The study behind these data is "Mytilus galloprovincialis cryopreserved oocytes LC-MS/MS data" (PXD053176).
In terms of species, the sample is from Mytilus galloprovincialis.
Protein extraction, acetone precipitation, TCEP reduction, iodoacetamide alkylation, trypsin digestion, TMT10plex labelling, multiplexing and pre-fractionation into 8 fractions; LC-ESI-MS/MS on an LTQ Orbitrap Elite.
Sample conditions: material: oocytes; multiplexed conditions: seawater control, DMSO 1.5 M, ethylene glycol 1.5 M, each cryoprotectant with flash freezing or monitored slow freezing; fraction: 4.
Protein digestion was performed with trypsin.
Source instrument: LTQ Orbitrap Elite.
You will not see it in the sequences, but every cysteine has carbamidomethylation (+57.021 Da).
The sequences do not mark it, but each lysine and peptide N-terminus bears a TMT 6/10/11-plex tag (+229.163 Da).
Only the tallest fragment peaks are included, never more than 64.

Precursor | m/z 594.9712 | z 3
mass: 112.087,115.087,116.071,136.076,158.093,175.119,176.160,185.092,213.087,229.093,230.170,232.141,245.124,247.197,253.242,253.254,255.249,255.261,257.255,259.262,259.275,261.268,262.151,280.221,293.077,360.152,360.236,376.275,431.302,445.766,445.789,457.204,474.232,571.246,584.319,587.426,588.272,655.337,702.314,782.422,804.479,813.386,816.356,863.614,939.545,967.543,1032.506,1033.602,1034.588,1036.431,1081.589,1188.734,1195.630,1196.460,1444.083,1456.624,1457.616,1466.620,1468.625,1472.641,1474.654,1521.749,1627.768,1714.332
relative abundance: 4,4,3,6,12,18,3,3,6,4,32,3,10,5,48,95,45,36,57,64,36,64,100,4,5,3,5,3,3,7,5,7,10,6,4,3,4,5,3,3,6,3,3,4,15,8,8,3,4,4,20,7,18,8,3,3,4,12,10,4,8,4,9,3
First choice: KCGYNNNPDSR [0.99]
Modified residues: only the fixed ones
Chemical formula: C68[13C]8H121N21[15N]2O24S
Cleavages seen: 9 of 10
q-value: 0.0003
From protein: Sulfhydryl light chain (MGAL_10B060016, A0A8B6FY03)
Protein's organism: Mytilus galloprovincialis
Observed mass: 1781.892 Da
Order not fixed by the main ion series: P8-D9
Interpreted peaks: imm R-NH3 (112.087), imm Y (136.076), y(1)-NH3 (158.093), y(1) (175.119), intact tag (230.170), y(2)-NH3 (245.124), y(2) (262.151), y(3)-NH3 (360.152), y(4)-NH3 (457.204), y(4) (474.232), y(5)-NH3 (571.246), b(1) (587.426), y(5) (588.272), b(7)++ (655.337), y(6) (702.314), b(3) (804.479), y(7) (816.356), a(4) (939.545), b(4) (967.543), y(9) (1036.431), b(5) (1081.589), b(6) (1195.630), y(10) (1196.460), b(9) (1521.749)